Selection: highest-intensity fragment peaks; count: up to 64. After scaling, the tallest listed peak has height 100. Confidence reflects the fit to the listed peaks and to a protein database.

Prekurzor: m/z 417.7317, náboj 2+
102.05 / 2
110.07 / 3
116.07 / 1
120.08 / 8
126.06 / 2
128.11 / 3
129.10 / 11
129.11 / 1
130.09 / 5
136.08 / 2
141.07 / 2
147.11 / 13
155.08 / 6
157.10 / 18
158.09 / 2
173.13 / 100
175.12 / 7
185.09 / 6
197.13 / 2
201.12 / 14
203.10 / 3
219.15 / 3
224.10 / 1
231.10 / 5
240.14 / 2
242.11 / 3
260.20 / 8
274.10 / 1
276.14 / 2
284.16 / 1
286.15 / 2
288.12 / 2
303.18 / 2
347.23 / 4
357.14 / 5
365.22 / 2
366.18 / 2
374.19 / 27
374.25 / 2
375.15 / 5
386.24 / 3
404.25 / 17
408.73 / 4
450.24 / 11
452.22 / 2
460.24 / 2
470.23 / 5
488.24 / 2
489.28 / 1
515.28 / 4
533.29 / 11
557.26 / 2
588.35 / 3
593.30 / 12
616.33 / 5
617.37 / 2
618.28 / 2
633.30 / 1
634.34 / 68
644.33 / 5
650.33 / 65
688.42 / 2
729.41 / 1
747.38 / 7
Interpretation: SLTEGSLK
Confidence in the match: 99%
Next best: none close
Modifications: none
Formula: C35H63N9O14
Calculated monoisotopic mass: 833.4494 Da
Precursor error: -0.7 ppm
Intensity explained: 56%
Bond coverage: 6 of 7
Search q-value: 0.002
Source protein: Dihydrolipoyllysine-residue succinyltransferase component of 2-oxoglutarate dehydrogenase complex, mitochondrial (KGD2, P19262)
Location: 84-91
Protein's organism: Saccharomyces cerevisiae
Observed mass: 833.449 Da
Residues the ladder does not order: S1-L2
Fragment matches: [(102.05, "imm(E)"), (129.10, "y1-H2O"), (130.09, "y1-NH3"), (147.11, "y1"), (173.13, "a2"), (201.12, "b2"), (203.10, "int TE-CO"), (231.10, "int TE"), (260.20, "y2"), (274.10, "int EGS"), (284.16, "b3-H2O"), (288.12, "int TEG"), (347.23, "y3"), (375.15, "int TEGS"), (386.24, "y4-H2O"), (404.25, "y4"), (408.73, "parent-H2O 2+"), (470.23, "b5-H2O"), (488.24, "b5"), (515.28, "y5-H2O"), (533.29, "y5"), (557.26, "b6-H2O"), (616.33, "y6-H2O"), (634.34, "y6"), (729.41, "y7-H2O")]

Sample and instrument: The sample derives from Saccharomyces cerevisiae. Sample conditions: material: mitochondria. The proteins were cleaved with trypsin. Which instrument? Orbitrap Exploris 480.